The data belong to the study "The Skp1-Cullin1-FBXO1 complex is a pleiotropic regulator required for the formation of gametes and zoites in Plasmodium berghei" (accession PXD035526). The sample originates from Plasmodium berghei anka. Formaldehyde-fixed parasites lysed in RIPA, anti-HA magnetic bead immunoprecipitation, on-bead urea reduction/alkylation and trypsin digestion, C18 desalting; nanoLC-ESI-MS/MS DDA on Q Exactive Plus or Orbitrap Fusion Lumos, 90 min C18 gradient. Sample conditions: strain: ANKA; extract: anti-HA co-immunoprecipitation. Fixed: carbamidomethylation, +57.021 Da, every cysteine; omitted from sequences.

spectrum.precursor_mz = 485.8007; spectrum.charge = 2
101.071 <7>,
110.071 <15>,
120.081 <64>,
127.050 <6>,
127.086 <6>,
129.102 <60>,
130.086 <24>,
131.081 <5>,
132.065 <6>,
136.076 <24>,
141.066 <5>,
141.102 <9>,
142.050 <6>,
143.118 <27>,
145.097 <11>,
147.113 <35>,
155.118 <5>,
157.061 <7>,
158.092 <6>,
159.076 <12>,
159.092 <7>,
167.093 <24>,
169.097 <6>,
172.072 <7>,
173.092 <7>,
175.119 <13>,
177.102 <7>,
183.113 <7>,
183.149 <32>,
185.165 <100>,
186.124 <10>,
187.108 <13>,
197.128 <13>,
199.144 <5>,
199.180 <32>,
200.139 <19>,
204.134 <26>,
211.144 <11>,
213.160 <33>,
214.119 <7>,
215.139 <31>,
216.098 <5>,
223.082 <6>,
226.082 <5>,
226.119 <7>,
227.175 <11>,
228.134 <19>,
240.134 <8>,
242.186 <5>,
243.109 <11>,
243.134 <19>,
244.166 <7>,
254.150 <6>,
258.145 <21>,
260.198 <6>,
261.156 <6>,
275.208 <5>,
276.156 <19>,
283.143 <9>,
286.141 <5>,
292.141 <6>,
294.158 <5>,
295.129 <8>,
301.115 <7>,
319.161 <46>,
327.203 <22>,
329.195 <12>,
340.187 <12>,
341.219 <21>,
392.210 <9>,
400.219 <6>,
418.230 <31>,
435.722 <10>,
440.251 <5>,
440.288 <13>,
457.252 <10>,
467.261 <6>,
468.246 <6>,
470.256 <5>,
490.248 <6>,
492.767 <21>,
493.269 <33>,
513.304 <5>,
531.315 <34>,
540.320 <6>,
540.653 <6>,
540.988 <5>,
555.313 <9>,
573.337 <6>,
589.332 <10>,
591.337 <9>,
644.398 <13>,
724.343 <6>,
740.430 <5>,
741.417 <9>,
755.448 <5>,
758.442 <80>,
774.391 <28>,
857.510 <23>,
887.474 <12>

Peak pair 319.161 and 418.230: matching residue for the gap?
Subtraction gives 99.069, which matches the residue mass of valine (V) (99.068).

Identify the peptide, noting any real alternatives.
1. IVNILVN(deam)GK: 0.99

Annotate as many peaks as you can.
y(1) (147.11), y(2) (204.13), y(3) (319.16), y(4) (418.23), y(5) (531.32), y(6) (644.40), y(7) (758.44), y(8) (857.51), b(2) (213.16), b(3) (327.20), b(4) (440.29), y(1)-H2O (129.10), y(1)-NH3 (130.09), y(2)-H2O (186.12), y(2)-NH3 (187.11), y(4)-H2O (400.22), y(7)-NH3 (741.42), a(2) (185.17), int(NIL) (341.22)

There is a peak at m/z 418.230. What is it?
That's y(4) at m/z 418.230, in other words the last 4 residues (VNGK), charge 1+.